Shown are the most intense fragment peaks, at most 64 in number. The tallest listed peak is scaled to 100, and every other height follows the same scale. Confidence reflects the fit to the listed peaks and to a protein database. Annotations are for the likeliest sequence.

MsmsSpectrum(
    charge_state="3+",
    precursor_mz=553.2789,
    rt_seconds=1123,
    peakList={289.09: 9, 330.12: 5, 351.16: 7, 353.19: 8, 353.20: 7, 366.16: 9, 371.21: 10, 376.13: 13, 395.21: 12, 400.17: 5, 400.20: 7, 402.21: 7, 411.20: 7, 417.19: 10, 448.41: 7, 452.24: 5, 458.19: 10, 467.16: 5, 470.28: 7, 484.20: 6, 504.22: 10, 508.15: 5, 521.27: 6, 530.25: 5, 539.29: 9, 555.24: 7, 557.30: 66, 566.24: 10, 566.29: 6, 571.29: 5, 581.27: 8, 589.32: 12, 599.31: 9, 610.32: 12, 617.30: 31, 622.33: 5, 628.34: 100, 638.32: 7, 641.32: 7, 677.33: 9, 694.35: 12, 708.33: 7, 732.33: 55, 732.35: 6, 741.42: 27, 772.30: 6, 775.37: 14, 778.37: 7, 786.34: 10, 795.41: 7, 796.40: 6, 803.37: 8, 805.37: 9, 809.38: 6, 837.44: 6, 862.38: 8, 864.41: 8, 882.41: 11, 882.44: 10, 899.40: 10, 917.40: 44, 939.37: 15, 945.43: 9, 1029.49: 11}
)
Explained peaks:
371.21 → y_3 +HSK
557.30 → y_5 +SV
628.34 → y_6 +A
741.42 → y_7 +L
521.27 → y_10++ +DAN
417.19 → b_3 +KC(cam)Q
504.22 → b_4 +S
617.30 → b_5 +L
732.33 → b_6 +D
803.37 → b_7 +A
917.40 → b_8 +N
353.19 → y_3-H2O
539.29 → y_5-H2O
610.32 → y_6-H2O
786.34 → b_7-NH3
899.40 → b_8-H2O
775.37 → a_7
289.09 → internal C(cam)Q
376.13 → internal C(cam)QS
411.20 → internal SVHS
Sequence: KC(cam)QSLDANLASVHSK
Posterior probability: 99%
Calculated monoisotopic mass: 1656.8254 Da
Mass error: -6.3 ppm
Bond coverage: 9 of 14
Neutral mass: 1656.815 Da

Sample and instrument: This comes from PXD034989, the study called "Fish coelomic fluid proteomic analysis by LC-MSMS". Protease for the digest: trypsin. The instrument in this experiment was timsTOF Pro.